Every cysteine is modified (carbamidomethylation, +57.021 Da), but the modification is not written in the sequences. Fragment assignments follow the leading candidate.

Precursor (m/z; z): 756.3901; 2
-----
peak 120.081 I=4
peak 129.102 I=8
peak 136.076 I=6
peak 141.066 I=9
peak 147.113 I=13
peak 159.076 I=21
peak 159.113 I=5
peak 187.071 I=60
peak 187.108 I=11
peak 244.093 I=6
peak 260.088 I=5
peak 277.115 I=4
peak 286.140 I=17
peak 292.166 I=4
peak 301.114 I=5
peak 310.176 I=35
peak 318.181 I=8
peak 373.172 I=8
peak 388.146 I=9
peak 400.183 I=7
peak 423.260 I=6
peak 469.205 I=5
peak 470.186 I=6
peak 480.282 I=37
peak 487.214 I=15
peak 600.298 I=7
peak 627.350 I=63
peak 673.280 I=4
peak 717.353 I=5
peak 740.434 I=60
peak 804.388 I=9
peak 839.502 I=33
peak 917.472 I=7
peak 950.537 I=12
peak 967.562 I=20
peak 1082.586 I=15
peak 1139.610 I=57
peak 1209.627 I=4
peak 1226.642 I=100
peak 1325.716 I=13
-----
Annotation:
y(1) +K 147.113
y(2) +Y 310.176
y(3) +I 423.260
y(4) +G 480.282
y(5) +F 627.350
y(6) +I 740.434
y(7) +V 839.502
y(8) +Q 967.562
y(9) +D 1082.586
y(10) +G 1139.610
y(11) +S 1226.642
y(12) +V 1325.716
b(2) +GE 187.071
b(3) +V 286.140
b(4) +S 373.172
b(7) +GDQ 673.280
y(1)-18 129.102
y(2)-18 292.166
y(8)-17 950.537
a(2) 159.076
int(VS-28) 159.113
int(VS) 187.108
int(DQ) 244.093
int(SGD) 260.088
int(GDQ) 301.114
int(IFG) 318.181
int(SGDQ) 388.146
int(GDQV) 400.183
F immonium 120.081
Y immonium 136.076
ID: GEVSGDQVIFGIYK
Confidence: secure, 99%
Molecular formula: C69H106N16O22 | Precursor mass error: -0.7 ppm | Explained intensity: 90% | Backbone bonds with an ion: 12 of 13 | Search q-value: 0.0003 | Precursor neutral mass: 1510.766 Da

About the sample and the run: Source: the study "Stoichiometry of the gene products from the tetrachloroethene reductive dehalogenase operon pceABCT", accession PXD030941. The protease here was trypsin. MS instrument: Orbitrap Exploris 480.